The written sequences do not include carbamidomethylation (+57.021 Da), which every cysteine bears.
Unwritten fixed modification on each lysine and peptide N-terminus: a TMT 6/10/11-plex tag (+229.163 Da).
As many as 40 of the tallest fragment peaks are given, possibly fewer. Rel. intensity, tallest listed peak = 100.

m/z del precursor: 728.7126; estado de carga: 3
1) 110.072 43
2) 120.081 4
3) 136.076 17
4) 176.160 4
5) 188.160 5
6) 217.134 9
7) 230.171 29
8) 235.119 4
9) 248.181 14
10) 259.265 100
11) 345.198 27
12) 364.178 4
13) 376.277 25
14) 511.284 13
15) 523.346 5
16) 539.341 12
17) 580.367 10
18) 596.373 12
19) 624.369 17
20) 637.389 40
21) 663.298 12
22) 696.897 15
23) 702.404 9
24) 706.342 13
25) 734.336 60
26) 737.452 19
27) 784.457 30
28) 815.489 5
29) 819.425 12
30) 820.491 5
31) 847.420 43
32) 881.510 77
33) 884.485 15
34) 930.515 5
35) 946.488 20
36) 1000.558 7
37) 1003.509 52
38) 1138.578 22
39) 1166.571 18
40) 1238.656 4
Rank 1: N[Deamidated]CTGAIVGYHPFGGFK (prob. 0.99)
Chemical formula: C95[13C]8H152N22[15N]2O26S
Precursor mass error: -3.6 ppm
Matched intensity: 68%
Bond coverage: 13 of 15
Taxon: Bacillus subtilis
Order not shown by the fragments: C2-G4
Peak labels: 110.072 Imm-H | 120.081 Imm-F | 136.076 Imm-Y | 230.171 cleaved tag | 235.119 int HP | 345.198 b1 | 376.277 y1 | 523.346 y2 | 580.367 y3 | 637.389 y4 | 663.298 b4 | 706.342 a5 | 734.336 b5 | 784.457 y5 | 819.425 a6 | 847.420 b6 | 881.510 y6 | 946.488 b7 | 1003.509 b8 | 1138.578 a9 | 1166.571 b9 | 1238.656 y9

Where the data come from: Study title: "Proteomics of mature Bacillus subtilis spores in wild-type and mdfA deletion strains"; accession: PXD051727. The sample originates from Bacillus subtilis PY79. Experimental condition: strain: PY79; material: mature spores; extract: high pH reversed-phase peptide fraction; fraction: 6. The proteins were cleaved with trypsin. MS used: Orbitrap Fusion.